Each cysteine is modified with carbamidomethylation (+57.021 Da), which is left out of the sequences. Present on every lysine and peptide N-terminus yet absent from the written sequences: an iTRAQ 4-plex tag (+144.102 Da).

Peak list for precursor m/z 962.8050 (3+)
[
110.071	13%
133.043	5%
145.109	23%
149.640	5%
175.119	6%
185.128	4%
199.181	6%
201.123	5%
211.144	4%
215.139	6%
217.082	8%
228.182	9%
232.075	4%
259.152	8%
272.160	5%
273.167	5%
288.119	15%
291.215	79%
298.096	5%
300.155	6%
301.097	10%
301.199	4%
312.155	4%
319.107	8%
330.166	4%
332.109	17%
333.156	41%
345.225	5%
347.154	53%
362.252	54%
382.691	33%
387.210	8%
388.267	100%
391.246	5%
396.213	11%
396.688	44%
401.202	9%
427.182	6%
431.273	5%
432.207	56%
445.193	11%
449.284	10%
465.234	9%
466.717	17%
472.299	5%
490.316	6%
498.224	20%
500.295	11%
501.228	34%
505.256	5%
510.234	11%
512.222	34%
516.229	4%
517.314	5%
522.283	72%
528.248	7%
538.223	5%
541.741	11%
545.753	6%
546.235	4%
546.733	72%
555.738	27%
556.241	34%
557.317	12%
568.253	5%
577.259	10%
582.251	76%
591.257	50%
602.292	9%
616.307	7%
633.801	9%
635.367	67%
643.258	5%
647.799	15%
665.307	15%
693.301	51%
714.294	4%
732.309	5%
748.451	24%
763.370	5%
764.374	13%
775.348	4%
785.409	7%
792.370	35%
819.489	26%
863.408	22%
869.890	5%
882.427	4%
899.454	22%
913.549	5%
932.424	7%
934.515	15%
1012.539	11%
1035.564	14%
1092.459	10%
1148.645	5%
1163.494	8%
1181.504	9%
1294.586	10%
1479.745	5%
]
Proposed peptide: NHCHVACSALITDDLTDAILCAK
ID confidence: near certain
Alternative assignments: none
PTMs: only the fixed ones
Formula: C115[13C]6H200N34[15N]2O39S3
Monoisotopic mass: 2885.4078 Da
Share of listed intensity explained: 69%
Backbone bonds with an ion: 20 of 22
Precursor neutral mass: 2885.393 Da
Labelled peaks:
| m/z | ion |
|---|---|
| 291.22 | y1 |
| 582.25 | b9-H2O(2+) |
| 522.28 | y3 |
| 546.73 | b8-H2O(2+) |
| 635.37 | y4 |
| 432.21 | b6(2+) |
| 362.25 | y2 |
| 347.15 | b4(2+) |
| 693.30 | b4 |
| 591.26 | b9(2+) |
| 396.69 | b5(2+) |
| 792.37 | b5 |
| 512.22 | b7(2+) |
| 556.24 | b3 |
| 555.74 | b8(2+) |
| 819.49 | y6 |
| 748.45 | y5 |
| 145.11 | intact tag |
| 863.41 | b6 |
| 332.11 | int. TDD |
| 934.52 | y7 |
| 665.31 | a4 |
| 647.80 | b10(2+) |
| 288.12 | int. TDA |
| 1035.56 | y8 |
| 110.07 | immonium H |
| 764.37 | a5 |
| 396.21 | b2 |
| 445.19 | int. ITDD |
| 1294.59 | b10 |
| 301.10 | int. ACS-H2O |
| 1092.46 | b8-H2O |
| 1181.50 | b9 |
| 401.20 | int. LTDA |
| 217.08 | int. TD |
| 1163.49 | b9-H2O |
| 319.11 | int. ACS |
| 259.15 | b1 |
| 528.25 | a3 |
| 215.14 | int. IT |
| 300.16 | int. DAI |
| 133.04 | immonium C(cam) |
| 1148.65 | y9 |
| 869.89 | b14(2+) |
| 272.16 | int. SAL |
| 345.23 | y2-NH3 |
| 1479.75 | y12 |
| 505.26 | y3-NH3 |
| 298.10 | int. HC |
| 232.08 | int. AC |
| 330.17 | int. ITD |
| 775.35 | b5-NH3 |
| 185.13 | int. AL |
| 312.16 | int. ITD-H2O |

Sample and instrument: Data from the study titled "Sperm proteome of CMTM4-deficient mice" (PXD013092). organism=Mus musculus. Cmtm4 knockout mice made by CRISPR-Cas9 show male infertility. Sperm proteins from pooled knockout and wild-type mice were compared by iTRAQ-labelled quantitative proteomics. For digestion, trypsin was used. Tandem mass spectra were obtained on Q Exactive.